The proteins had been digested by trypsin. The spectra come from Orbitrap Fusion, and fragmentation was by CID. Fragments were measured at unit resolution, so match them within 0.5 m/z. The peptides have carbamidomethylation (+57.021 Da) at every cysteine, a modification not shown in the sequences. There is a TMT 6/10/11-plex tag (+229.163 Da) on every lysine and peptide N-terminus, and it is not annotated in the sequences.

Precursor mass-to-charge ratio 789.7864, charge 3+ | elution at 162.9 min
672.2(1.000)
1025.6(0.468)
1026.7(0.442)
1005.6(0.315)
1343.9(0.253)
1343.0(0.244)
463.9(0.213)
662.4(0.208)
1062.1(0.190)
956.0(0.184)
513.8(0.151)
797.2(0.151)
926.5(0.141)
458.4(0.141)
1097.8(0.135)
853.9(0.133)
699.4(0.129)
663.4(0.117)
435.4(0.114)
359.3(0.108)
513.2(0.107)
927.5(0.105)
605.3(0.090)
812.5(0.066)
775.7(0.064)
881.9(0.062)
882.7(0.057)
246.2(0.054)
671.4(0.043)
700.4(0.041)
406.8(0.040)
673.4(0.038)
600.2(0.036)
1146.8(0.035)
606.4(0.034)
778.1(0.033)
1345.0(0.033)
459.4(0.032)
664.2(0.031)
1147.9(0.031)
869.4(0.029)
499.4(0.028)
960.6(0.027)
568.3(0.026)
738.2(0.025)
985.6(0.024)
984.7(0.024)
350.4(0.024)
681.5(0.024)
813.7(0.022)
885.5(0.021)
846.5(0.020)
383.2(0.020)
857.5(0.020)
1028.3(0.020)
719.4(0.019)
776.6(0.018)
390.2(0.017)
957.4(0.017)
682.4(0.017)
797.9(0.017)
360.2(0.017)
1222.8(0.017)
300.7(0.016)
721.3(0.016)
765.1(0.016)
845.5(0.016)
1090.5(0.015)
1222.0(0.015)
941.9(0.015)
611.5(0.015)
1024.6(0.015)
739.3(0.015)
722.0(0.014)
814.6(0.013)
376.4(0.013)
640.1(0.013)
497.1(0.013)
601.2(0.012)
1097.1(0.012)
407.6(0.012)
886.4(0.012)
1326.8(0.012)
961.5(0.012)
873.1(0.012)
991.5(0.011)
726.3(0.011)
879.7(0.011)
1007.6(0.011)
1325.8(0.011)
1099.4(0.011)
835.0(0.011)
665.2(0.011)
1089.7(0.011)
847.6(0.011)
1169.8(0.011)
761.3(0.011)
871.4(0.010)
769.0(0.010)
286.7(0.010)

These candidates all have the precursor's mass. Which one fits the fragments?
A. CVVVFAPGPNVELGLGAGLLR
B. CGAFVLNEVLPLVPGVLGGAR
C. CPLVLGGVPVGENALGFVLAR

CPLVLGGVPVGENALGFVLAR, choice C.

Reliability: 0.99
Peak labels: 672.2 is y13++, 1025.6 is b8, 1343.9 is y13 isotope, 1343.0 is y13, 463.9 is b7++, 662.4 is y6, 956.0 is b17++, 797.2 is b14++, 926.5 is b7, 458.4 is y4, 853.9 is b15++, 699.4 is b4, 663.4 is y6 isotope, 435.4 is b6++, 359.3 is y3, 927.5 is b7 isotope, 605.3 is y5, 812.5 is b5, 881.9 is b16++, 246.2 is y2, 671.4 is a4, 700.4 is b4 isotope, 600.2 is b3, 1146.8 is y11, 606.4 is y5 isotope, 459.4 is y4 isotope, 1147.9 is y11 isotope, 869.4 is b6, 960.6 is y9, 681.5 is b4-H2O, 813.7 is b5 isotope, 846.5 is y8, 360.2 is y3 isotope, 601.2 is b3 isotope, 961.5 is y9 isotope, 847.6 is y8 isotope